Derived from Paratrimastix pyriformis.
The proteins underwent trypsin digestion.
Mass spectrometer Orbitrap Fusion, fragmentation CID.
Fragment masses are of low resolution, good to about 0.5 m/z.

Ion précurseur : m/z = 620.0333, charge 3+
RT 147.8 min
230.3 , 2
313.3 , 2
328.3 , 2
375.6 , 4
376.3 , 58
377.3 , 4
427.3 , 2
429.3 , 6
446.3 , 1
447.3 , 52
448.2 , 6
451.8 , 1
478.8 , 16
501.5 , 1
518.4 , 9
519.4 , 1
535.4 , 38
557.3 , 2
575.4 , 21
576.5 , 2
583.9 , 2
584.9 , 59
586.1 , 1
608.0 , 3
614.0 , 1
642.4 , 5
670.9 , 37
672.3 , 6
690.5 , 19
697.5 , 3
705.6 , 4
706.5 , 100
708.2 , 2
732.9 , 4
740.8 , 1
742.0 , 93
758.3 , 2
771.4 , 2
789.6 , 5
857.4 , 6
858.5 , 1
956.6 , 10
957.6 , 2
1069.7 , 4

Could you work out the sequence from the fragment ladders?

The neutral mass of the precursor (m/z 620.0333, 3+) is 1857.078 Da.

Here is the y series, read from the C-terminus and starting from water plus a proton (19.018):
y1 376.3: +357.3 = K(+229.16)
y2 447.3: +71.0 = A
y3 518.4: +71.1 = A
y4 575.4: +57.0 = G
y5 690.5: +115.1 = D
y6 789.6: +99.1 = V
The last y ion falls 1068.5 short of MH+, which corresponds to a gap, not read here

We read the b series from the N-terminus, starting from a proton (1.007):
b ion 758.3: +757.3 = a gap, not read here
b ion 857.4: +99.1 = V
b ion 956.6: +99.2 = V
b ion 1069.7: +113.1 = L/I

Sequence with mass gaps: (757.3 Da)VVLVDGAAK[TMT6plex]. Each L may be isoleucine.

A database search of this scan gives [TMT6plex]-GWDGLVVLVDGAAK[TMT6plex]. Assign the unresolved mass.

757.3 = [TMT6plex]-GWDGL (calculated 757.396)
The whole peptide comes to 1857.077 Da, against 1857.078 measured.

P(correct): 99%
Peak labels:
y1 376.3
y1 isotope 377.3
y2 447.3
y2 isotope 448.2
b7++ 478.8
y3 518.4
y3 isotope 519.4
b8++ 535.4
y4 575.4
y4 isotope 576.5
b9++ 584.9
b10++ 642.4
b11++ 670.9
y5 690.5
b12-H2O++ 697.5
b12++ 706.5
b13-H2O++ 732.9
b13++ 742.0
b5 758.3
y6 789.6
b6 857.4
b6 isotope 858.5
b7 956.6
b7 isotope 957.6
b8 1069.7